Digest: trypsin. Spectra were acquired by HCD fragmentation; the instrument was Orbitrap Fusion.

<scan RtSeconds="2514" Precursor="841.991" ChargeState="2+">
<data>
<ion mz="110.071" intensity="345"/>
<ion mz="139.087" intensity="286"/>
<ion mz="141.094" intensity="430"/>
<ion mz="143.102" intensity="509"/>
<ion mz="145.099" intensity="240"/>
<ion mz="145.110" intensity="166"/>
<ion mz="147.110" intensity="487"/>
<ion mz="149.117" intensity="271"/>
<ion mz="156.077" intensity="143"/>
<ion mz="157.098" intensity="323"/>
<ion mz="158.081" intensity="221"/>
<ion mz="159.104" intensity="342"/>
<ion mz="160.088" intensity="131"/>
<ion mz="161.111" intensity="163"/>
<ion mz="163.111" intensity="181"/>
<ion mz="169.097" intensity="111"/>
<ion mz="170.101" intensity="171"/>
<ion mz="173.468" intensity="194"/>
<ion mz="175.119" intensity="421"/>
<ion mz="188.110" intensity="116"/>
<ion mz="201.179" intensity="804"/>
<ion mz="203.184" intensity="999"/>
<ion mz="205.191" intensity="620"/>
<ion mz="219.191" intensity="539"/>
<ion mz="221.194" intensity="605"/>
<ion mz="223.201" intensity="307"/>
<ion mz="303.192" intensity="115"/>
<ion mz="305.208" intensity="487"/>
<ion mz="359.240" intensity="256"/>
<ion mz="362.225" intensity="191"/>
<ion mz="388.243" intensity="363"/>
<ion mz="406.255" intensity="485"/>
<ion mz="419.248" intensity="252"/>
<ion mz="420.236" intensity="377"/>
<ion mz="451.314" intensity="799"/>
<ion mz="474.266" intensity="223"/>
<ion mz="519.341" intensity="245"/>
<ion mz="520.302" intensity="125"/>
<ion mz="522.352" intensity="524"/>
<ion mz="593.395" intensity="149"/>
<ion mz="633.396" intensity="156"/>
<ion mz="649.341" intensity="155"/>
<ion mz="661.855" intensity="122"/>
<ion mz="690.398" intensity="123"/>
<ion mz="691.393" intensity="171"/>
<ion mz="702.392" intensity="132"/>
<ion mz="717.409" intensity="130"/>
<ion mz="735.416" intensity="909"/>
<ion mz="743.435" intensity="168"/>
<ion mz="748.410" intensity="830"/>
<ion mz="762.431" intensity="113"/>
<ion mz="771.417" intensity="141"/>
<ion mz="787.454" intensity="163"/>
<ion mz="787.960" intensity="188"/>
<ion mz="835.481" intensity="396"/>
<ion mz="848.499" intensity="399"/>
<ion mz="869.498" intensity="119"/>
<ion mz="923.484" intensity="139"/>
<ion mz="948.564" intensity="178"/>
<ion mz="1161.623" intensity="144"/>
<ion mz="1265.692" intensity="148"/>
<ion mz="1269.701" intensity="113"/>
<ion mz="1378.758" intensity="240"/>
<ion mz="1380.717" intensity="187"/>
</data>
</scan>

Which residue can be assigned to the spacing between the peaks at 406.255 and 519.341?
The distance between the peaks is 113.086, which fits the residue mass of leucine or isoleucine (L/I), 113.084.

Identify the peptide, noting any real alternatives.
(itraq8)-TITDLPTDAK(itraq8)
Posterior probability: 0.99

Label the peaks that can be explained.
b1: 406.26
y1: 451.31
b2: 519.34
y2: 522.35
b4-H2O: 717.41
b4: 735.42
y5: 835.48
b5: 848.50
y6: 948.56
b8: 1161.62

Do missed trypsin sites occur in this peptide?
None were missed.

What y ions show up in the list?
y1, y2, y5 and y6.